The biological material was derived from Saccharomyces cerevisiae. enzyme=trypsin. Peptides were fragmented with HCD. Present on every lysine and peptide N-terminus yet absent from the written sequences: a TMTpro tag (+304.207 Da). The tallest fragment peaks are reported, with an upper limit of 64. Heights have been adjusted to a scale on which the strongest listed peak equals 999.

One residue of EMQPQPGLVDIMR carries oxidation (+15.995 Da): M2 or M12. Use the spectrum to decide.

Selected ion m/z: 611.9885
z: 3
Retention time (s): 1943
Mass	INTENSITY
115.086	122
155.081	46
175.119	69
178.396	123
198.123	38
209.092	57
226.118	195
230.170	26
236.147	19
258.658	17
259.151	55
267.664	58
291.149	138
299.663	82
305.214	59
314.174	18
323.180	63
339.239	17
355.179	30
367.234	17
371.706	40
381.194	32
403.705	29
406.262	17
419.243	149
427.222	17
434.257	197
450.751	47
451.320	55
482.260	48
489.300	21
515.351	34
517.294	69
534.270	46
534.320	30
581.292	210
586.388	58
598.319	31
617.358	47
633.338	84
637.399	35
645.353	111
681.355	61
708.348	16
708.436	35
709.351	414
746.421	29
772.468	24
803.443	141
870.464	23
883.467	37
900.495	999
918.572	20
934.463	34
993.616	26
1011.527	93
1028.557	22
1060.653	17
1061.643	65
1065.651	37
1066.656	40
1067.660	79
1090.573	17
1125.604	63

On the basis of b2 at 581.292, b3 at 709.351 and y8 at 900.495, the site that fits is M2, not M12. The location is M2: EM(+15.99)QPQPGLVDIMR.

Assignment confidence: 0.99
Labelled peaks: 175.12 y1; 419.24 y3; 534.27 y4; 633.34 y5; 746.42 y6; 803.44 y7; 900.50 y8; 450.75 y8^2+; 1028.56 y9; 1125.60 y10; 434.26 b1; 581.29 b2; 709.35 b3; 934.46 b5; 883.47 y8-NH3; 1011.53 y9-NH3; 517.29 b2-CH4SO; 645.35 b3-CH4SO; 870.46 b5-CH4SO; 406.26 a1; 681.36 a3; 155.08 internal-PG; 198.12 internal-QP-CO; 226.12 internal-QP; 367.23 internal-PGLV; 482.26 internal-PGLVD; 305.21 intact tag